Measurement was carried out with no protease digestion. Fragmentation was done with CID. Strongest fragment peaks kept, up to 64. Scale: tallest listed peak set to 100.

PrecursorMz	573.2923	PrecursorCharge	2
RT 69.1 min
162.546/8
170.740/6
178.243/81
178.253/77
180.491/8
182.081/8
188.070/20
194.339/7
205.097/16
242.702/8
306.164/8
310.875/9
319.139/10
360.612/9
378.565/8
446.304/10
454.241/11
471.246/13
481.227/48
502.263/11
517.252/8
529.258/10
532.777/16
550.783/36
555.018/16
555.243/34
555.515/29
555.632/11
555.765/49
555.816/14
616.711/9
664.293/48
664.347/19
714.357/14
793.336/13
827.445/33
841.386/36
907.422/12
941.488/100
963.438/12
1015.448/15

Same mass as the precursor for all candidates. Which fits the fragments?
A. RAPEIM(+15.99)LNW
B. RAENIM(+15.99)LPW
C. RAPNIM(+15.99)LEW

A, which is RAPEIM(+15.99)LNW. b and y ions matched to peaks: 7 for A, 3 for B and 3 for C.

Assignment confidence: 99%
Fragment annotation:
205.10	y1
319.14	y2
454.24	b4
714.36	b6
827.45	b7
941.49	b8
471.25	b8(2+)